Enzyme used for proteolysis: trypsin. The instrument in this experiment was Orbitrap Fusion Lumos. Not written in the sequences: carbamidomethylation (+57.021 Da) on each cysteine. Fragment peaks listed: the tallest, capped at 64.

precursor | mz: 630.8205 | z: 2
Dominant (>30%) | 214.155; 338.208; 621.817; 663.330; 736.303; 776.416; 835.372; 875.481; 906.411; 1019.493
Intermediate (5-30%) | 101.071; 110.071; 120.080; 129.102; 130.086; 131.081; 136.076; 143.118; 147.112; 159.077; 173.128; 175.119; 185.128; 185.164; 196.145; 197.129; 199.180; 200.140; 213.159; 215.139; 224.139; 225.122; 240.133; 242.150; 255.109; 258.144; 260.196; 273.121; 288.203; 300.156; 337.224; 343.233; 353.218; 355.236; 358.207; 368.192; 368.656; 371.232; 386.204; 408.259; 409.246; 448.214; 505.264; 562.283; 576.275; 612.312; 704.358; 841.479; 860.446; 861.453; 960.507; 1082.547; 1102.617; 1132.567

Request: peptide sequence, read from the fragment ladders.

From precursor m/z 630.8205 and charge 2+, the neutral mass comes to 1259.626 Da.

y ions: C-terminus first, starting mass water plus a proton (19.018):
y1 175.119: +156.101 = R
y 448.214: +273.095 = a gap that could be C(+57.02) + L/I, or S + W
y 576.275: +128.061 = Q
y 736.303: +160.028 = C(+57.02)
y 835.372: +99.069 = V
y 906.411: +71.039 = A
y 1019.493: +113.082 = L/I
y 1132.567: +113.074 = L/I
Taking the last y ion from MH+ leaves 128.07 = Q

b ladder as read from the N-terminus, with a proton (1.007) as the base:
b2 242.150: +241.143 = a gap that could be L/I + Q
b3 355.236: +113.086 = L/I

These singly charged ions give only part of the sequence: QLLAVCQ[273.095]R. Any L could be I.

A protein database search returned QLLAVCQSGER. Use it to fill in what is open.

273.095 = SGE (calculated 273.096)
Calculated mass 1259.629 Da; observed 1259.626 Da.

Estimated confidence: confident, 99%
Ions assigned: a1 at 101.07; y1 at 175.12; int. LA at 185.13; a2 at 214.16; b2-H2O at 224.14; b2-NH3 at 225.12; b2 at 242.15; b3-H2O at 337.22; b3-NH3 at 338.21; b3 at 355.24; y6 2+ at 368.66; b4-H2O at 408.26; b4-NH3 at 409.25; y4 at 448.21; y5 at 576.28; parent-H2O 2+ at 621.82; y6 at 736.30; y7 at 835.37; y8 at 906.41; y9 at 1019.49; y10 at 1132.57
Apparently also in the isolation window: SAGGIVLTGSAAEK, 2+, precursor 630.84. Ions: y1 at 147.11; b2 at 159.08; b4 at 273.12; b5 at 386.20; y5 at 505.26; y6 at 562.28; y7 at 663.33; y8 at 776.42; y9 at 875.48; y12 at 1102.62